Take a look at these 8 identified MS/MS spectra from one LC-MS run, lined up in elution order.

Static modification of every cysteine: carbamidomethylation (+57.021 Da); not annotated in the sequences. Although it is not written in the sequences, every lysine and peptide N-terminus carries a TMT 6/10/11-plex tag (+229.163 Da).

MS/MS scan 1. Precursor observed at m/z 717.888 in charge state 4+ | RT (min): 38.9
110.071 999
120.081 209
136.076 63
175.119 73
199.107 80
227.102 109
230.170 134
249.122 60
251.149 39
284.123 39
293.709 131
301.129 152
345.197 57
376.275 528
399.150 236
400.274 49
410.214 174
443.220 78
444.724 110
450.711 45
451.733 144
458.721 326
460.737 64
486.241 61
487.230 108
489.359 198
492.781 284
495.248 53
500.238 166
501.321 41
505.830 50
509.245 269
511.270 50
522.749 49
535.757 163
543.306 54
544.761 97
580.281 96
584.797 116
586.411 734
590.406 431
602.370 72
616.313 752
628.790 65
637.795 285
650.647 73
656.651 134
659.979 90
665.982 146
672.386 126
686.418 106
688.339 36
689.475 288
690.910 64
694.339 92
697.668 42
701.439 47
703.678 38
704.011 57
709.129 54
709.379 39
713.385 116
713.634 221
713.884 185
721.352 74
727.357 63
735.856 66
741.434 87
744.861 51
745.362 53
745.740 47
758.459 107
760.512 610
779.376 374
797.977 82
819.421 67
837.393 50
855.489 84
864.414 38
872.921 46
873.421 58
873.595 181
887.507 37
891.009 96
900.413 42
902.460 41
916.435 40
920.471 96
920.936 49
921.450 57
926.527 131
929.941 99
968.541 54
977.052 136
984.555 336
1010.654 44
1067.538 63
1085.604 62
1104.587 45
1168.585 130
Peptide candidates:
1. DGVDYHTAADLTGQANHLAVTIK - 99%
Chemical formula: C120[13C]8H204N32[15N]2O40
Bonds covered: 19 of 22
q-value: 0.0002
Neutral mass: 2867.523 Da
Peak labels:
  110.071 imm(H)
  136.076 imm(Y)
  230.170 tag ion
  251.149 internal-HL
  301.129 internal-YH
  345.197 b1+
  376.275 y1+
  458.721 b6++
  489.359 y2+
  500.238 b7-H2O++
  505.830 y7++
  509.245 b7++
  535.757 b8-H2O++
  544.761 b8++
  580.281 b9++
  590.406 y3+
  616.313 b4+
  628.790 b10-H2O++
  637.795 b10++
  665.982 b17+++
  689.475 y4+
  690.910 y11++
  694.339 b11++
  703.678 b18+++
  704.011 b18+++ iso1
  713.385 prec-H2O++++
  713.634 prec-NH3++++
  713.884 prec-NH3++++ iso1
  727.357 b19+++
  735.856 b12-H2O++
  741.434 y12++
  744.861 b12++
  745.362 b12++ iso1
  760.512 y5+
  779.376 b5+
  797.977 y13++
  837.393 b14++
  855.489 y14++
  872.921 b15++
  873.421 b15++ iso1
  873.595 y6+
  891.009 y15++
  916.435 b6+
  920.936 b16-H2O++
  926.527 y16++
  929.941 b16++
  968.541 y17-NH3++
  977.052 y17++
  1010.654 y7+
Likely also present: GITGNM(+15.99)TFTPEGDPIK, 3+, precursor 718.05. Ions: b2+ 400.274, b3+ 501.321, y3+ 586.411, b5+ 672.386, y4+ 701.439, y5+ 758.459, b6+ 819.421, y6+ 887.507, b7+ 920.471, y7+ 984.555, b8+ 1067.538, y8+ 1085.604, b9+ 1168.585

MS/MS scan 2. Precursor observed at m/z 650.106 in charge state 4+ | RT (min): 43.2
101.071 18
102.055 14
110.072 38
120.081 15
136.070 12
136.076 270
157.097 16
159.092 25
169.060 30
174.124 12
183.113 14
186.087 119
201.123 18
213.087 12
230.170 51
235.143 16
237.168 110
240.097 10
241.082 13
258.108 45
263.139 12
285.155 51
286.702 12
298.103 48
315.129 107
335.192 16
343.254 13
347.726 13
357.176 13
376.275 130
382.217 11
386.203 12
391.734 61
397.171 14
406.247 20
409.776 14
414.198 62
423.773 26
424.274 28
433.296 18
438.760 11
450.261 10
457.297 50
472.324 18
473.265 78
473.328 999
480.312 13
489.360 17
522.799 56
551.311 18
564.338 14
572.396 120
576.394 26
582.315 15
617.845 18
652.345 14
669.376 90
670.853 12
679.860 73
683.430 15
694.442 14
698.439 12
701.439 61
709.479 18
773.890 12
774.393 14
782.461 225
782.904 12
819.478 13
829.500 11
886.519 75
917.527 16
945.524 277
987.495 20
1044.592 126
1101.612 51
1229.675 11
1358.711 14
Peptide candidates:
1. LHITPDEQASWGLTGGESLK - 90%
Chemical formula: C110[13C]8H187N27[15N]2O36
Bonds covered: 9 of 19
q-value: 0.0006
Neutral mass: 2596.395 Da
Peak labels:
  101.071 imm(Q)
  102.055 imm(E)
  110.072 imm(H)
  159.092 imm(W)
  230.170 tag ion
  343.254 b1+
  347.726 b4++
  376.275 y1+
  480.312 b2+
  489.360 y2+
  576.394 y3+
  582.315 b8++
  652.345 b10-H2O++
  694.442 b4+
  773.890 b12-H2O++
  774.393 b12-NH3++
  782.904 b12++
  819.478 y6+

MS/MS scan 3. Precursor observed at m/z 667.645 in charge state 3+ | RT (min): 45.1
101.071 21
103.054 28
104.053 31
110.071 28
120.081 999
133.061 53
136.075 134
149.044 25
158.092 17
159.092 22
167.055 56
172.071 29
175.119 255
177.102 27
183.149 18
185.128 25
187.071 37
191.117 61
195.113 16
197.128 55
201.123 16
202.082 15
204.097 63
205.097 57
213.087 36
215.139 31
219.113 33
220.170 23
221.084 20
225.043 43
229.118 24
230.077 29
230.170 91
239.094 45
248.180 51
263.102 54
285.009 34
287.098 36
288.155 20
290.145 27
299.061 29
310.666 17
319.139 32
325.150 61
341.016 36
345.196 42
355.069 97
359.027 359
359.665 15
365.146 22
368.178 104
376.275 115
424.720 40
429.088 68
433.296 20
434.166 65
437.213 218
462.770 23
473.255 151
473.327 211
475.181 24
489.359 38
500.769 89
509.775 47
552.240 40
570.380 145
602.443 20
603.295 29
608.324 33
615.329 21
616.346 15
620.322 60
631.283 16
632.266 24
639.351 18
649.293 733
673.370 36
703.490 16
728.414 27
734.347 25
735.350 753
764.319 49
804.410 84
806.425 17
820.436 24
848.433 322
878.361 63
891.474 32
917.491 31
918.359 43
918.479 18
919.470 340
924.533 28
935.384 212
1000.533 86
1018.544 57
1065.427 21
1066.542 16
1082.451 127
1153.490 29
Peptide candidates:
1. DQFDLAFGNDPDFDR - 99%
Chemical formula: C86[13C]4H126N21[15N]O30
Bonds covered: 14 of 14
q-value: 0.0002
Neutral mass: 1999.913 Da
Peak labels:
  101.071 imm(Q)
  120.081 imm(F)
  158.092 y1-NH3+
  172.071 internal-GN
  175.119 y1+
  177.102 internal-FG-CO
  185.128 internal-LA
  201.123 internal-DL-CO
  202.082 internal-ND-CO
  205.097 internal-FG
  213.087 internal-DP
  219.113 y3++
  229.118 internal-DL
  230.077 internal-ND
  230.170 tag ion
  263.102 internal-FD
  287.098 internal-GND
  290.145 y2+
  319.139 internal-FGN
  325.150 y5++
  345.196 b1+
  434.166 internal-FGND
  437.213 y3+
  473.255 b2+
  475.181 internal-DPDF
  552.240 y4+
  603.295 b3-NH3+
  620.322 b3+
  631.283 y5-H2O+
  632.266 y5-NH3+
  649.293 y5+
  735.350 b4+
  764.319 y6+
  820.436 a5+
  848.433 b5+
  878.361 y7+
  891.474 a6+
  918.359 y8-NH3+
  919.470 b6+
  935.384 y8+
  1065.427 y9-NH3+
  1066.542 b7+
  1082.451 y9+
  1153.490 y10+

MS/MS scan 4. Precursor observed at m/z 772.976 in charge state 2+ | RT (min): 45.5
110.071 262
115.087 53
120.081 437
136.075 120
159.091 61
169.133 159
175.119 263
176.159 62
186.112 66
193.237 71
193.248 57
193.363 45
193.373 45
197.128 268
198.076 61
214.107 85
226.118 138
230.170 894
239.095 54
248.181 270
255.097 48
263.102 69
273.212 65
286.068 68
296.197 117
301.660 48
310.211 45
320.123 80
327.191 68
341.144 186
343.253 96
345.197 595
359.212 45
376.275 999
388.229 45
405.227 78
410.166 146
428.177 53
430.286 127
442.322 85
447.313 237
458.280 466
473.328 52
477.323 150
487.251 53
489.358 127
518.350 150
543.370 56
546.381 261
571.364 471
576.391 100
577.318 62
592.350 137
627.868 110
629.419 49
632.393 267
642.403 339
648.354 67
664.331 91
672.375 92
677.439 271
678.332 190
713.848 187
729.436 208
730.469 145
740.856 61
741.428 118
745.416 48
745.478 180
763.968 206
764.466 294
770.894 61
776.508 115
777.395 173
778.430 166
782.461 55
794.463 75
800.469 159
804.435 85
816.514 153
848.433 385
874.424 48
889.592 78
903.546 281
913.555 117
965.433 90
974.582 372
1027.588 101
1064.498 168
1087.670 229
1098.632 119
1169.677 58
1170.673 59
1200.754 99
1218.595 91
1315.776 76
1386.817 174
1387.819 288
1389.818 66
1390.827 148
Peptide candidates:
1. DIIASALNAAK - 99%
Chemical formula: C63[13C]8H123N15[15N]2O20
Bonds covered: 10 of 10
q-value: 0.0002
Protein: TonB family protein (DQK91_09455, A0A6P1ZK13)
Neutral mass: 1543.937 Da
Peak labels:
  230.170 tag ion
  345.197 b1+
  376.275 y1+
  430.286 a2+
  447.313 y2+
  458.280 b2+
  518.350 y3+
  543.370 a3+
  571.364 b3+
  632.393 y4+
  642.403 b4+
  729.436 b5+
  745.478 y5+
  763.968 prec-H2O++
  764.466 prec-NH3++
  782.461 b6-H2O+
  800.469 b6+
  816.514 y6+
  903.546 y7+
  913.555 b7+
  974.582 y8+
  1087.670 y9+
  1098.632 b9+
  1169.677 b10+
  1170.673 b10+ iso1
  1200.754 y10+

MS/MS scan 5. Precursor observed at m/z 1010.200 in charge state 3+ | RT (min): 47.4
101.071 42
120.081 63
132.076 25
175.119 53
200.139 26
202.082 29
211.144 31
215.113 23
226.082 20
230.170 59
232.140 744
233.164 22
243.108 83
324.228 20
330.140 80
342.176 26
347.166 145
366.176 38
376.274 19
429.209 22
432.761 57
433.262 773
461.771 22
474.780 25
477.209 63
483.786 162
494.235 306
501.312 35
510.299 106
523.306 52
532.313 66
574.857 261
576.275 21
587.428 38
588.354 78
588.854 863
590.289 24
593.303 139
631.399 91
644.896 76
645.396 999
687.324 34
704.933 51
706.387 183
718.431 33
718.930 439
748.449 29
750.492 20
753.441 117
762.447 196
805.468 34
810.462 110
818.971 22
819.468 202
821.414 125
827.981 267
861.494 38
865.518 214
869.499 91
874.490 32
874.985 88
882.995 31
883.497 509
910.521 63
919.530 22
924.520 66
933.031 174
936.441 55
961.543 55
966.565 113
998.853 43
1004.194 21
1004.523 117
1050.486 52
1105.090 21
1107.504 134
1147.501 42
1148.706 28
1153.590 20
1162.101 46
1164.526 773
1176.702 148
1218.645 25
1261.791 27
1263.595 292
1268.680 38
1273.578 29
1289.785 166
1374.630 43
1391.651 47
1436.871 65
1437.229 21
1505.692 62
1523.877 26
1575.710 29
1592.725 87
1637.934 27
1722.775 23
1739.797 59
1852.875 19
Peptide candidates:
1. KYDTPIIFSNQVGGNDDLVFDGR - 99%
Chemical formula: C130[13C]8H212N32[15N]2O42
Bonds covered: 22 of 22
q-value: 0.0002
Protein: Glutamine-dependent NAD(+) synthetase (nadE, A0A6P1ZIT3)
Neutral mass: 3027.578 Da
Peak labels:
  101.071 imm(Q)
  120.081 imm(F)
  175.119 y1+
  202.082 internal-SN
  211.144 internal-PI
  215.113 y2-NH3+
  230.170 tag ion
  232.140 y2+
  243.108 internal-NQ
  324.228 internal-PII
  330.140 y3-NH3+
  342.176 internal-NQV
  347.166 y3+
  429.209 internal-SNQV
  433.262 b3++
  474.780 b4-H2O++
  477.209 y4-NH3+
  483.786 b4++
  494.235 y4+
  523.306 b5-H2O++
  532.313 b5++
  576.275 y5-NH3+
  587.428 b1+
  588.854 b6++
  593.303 y5+
  645.396 b7++
  687.324 y13-H2O++
  706.387 y6+
  718.930 b8++
  750.492 b2+
  753.441 b9-H2O++
  762.447 b9++
  810.462 b10-H2O++
  819.468 b10++
  821.414 y7+
  865.518 b3+
  874.490 b11-H2O++
  874.985 b11-NH3++
  883.497 b11++
  924.520 b12-NH3++
  933.031 b12++
  936.441 y8+
  961.543 b13++
  966.565 b4+
  1004.194 prec-H2O+++
  1004.523 prec-NH3+++
  1050.486 y9+
  1107.504 y10+
  1147.501 y11-NH3+
  1148.706 a6+
  1153.590 b17-NH3++
  1162.101 b17++
  1164.526 y11+
  1176.702 b6+
  1218.645 b18++
  1261.791 a7+
  1263.595 y12+
  1289.785 b7+
  1374.630 y13-NH3+
  1391.651 y13+
  1505.692 y14+
  1523.877 b9+
  1575.710 y15-NH3+
  1592.725 y15+
  1637.934 b10+
  1722.775 y16-NH3+
  1739.797 y16+
  1852.875 y17+

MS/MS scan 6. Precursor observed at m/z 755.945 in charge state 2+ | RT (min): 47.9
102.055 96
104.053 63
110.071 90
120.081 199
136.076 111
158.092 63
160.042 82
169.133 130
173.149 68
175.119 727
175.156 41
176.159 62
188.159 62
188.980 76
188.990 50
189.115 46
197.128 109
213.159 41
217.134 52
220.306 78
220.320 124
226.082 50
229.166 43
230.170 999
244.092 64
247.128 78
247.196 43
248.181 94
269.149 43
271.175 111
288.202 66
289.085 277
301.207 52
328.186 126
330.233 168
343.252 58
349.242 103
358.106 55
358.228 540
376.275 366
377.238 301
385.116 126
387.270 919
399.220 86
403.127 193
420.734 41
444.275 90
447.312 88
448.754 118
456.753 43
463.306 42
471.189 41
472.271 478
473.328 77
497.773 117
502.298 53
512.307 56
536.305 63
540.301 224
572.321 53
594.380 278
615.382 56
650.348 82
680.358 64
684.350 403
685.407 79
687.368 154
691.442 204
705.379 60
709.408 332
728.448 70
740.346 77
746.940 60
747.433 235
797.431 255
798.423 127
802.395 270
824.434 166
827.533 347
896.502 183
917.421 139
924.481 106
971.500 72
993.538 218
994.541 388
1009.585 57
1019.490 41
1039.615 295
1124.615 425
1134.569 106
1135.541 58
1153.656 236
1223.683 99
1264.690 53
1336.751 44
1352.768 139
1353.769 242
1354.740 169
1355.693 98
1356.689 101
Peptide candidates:
1. QNPDIVLDVLR - 99%
Chemical formula: C64[13C]4H116N17[15N]O20
Bonds covered: 9 of 10
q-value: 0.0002
Neutral mass: 1509.875 Da
Peak labels:
  158.092 y1-NH3+
  175.119 y1+
  230.170 tag ion
  271.175 y2-NH3+
  288.202 y2+
  328.186 internal-DIV
  330.233 a1+
  358.228 b1+
  387.270 y3+
  444.275 a2+
  472.271 b2+
  502.298 y4+
  615.382 y5+
  684.350 b4+
  746.940 prec-H2O++
  747.433 prec-NH3++
  797.431 b5+
  827.533 y7+
  896.502 b6+
  1009.585 b7+
  1039.615 y9+
  1124.615 b8+
  1153.656 y10+
  1223.683 b9+

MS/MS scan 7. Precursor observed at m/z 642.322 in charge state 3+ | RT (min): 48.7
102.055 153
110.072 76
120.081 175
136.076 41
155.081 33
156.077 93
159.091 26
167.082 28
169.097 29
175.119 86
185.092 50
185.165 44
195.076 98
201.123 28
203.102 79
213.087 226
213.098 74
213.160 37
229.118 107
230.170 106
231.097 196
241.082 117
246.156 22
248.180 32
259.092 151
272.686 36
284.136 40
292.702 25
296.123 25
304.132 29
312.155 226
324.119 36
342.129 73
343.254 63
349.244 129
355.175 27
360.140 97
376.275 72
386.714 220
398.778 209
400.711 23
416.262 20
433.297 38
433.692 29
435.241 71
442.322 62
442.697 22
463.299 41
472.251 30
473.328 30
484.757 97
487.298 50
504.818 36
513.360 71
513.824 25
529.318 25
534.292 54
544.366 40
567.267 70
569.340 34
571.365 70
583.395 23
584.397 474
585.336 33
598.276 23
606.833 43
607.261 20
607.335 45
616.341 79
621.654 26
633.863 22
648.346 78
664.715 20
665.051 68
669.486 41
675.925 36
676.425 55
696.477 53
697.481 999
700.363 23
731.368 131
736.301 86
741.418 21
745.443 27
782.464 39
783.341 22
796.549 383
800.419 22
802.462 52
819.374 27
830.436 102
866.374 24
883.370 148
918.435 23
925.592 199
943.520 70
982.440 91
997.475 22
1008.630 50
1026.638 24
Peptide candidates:
1. M(+15.99)DDEFVLVDEALQR - 90%
Chemical formula: C80[13C]4H134N19[15N]O29S
Bonds covered: 10 of 13
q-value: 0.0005
Protein: TraR/DksA family transcriptional regulator (E8L03_10905, A0ABX6NI46)
Neutral mass: 1923.944 Da
Peak labels:
  102.055 imm(E)
  120.081 imm(F)
  175.119 y1+
  230.170 tag ion
  416.262 y3+
  487.298 y4+
  607.261 b3+
  616.341 y5+
  731.368 y6+
  736.301 b4+
  819.374 b5-CH4SO+
  830.436 y7+
  883.370 b5+
  918.435 b6-CH4SO+
  943.520 y8+
  982.440 b6+

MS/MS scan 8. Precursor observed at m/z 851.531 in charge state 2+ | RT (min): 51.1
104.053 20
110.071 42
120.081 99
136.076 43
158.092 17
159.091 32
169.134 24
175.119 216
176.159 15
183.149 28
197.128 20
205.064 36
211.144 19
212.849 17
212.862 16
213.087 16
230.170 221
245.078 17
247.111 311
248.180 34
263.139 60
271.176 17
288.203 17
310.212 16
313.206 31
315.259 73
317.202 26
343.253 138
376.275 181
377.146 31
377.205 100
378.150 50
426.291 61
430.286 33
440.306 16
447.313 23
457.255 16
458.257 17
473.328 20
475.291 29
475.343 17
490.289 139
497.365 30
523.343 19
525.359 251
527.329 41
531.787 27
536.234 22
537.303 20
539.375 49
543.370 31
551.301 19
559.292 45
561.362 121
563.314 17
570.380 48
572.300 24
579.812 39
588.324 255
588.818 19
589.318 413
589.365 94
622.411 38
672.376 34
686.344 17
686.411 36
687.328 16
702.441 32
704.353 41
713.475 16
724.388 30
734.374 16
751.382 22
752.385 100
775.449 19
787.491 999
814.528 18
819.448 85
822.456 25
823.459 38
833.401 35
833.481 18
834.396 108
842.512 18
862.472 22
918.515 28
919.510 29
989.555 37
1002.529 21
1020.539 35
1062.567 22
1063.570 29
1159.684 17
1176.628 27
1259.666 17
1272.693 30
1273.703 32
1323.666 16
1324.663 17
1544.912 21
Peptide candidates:
1. SILGLTLGENVK - 90%
Chemical formula: C71[13C]8H138N16[15N]2O22
Bonds covered: 8 of 11
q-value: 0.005
Neutral mass: 1701.047 Da
Peak labels:
  230.170 tag ion
  317.202 b1+
  376.275 y1+
  430.286 b2+
  475.343 y2+
  525.359 b3-H2O+
  543.370 b3+
  713.475 b5+
  775.449 y5+
  814.528 b6+
  1159.684 y9+
Likely also present: VDDIFVAPGNGGTAGIAENVPIPDSHVPALAR, 4+, precursor 850.46. Ions: y1+ 175.119, y5+ 527.329, b3+ 559.292, b4+ 672.376, b5+ 819.448, b6+ 918.515, b7+ 989.555, y10+ 1062.567

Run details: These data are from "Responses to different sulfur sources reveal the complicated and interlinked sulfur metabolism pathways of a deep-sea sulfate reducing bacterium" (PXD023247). The material is from Oceanidesulfovibrio marinus. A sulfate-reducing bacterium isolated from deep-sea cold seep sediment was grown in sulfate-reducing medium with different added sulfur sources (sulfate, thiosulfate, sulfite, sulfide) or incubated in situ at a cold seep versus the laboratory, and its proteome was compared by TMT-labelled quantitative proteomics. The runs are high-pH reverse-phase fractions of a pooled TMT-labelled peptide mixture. Digestion enzyme: trypsin. Acquisition details: instrument Q Exactive Plus, fragmentation HCD.